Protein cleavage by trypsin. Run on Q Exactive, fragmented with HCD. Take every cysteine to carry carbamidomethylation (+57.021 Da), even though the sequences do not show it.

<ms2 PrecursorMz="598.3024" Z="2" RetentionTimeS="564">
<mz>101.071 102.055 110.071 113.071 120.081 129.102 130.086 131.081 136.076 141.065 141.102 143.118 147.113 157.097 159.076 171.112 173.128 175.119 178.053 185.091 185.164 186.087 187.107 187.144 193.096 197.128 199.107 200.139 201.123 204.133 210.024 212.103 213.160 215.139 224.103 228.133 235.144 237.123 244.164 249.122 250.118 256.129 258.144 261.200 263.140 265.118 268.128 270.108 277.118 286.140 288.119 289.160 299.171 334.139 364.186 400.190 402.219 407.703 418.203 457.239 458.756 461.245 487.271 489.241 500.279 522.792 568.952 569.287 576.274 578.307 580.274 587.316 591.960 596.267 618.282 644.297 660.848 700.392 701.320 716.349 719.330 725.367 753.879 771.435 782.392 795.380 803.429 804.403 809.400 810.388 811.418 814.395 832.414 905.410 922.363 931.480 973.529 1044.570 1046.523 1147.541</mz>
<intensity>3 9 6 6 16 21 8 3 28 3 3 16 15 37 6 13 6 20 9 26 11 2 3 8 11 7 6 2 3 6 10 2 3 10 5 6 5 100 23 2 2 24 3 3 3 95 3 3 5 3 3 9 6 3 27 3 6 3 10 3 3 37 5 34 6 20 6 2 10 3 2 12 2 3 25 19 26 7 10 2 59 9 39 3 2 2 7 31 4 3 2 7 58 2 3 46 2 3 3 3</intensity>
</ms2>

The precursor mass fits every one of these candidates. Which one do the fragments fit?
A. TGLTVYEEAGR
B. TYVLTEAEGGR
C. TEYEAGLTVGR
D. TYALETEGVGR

B.

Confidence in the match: almost certain, 99%
Peaks accounted for: y1 +R = 175.119; y3 +GG = 289.160; y4 +E = 418.203; y5 +A = 489.241; y6 +E = 618.282; y7 +T = 719.330; y8 +L = 832.414; y9 +V = 931.480; b2 +TY = 265.118; b3 +V = 364.186; y4-H2O = 400.190; y7-H2O = 701.320; y8-H2O = 814.395; y8-H2O++ = 407.703; y9-H2O++ = 457.239; a2 = 237.123; int VL-CO = 185.164; int LT-CO = 187.144; int LT-H2O = 197.128; int VL = 213.160; int LT = 215.139; int YV-CO = 235.144; int YV = 263.140; immonium E = 102.055; immonium Y = 136.076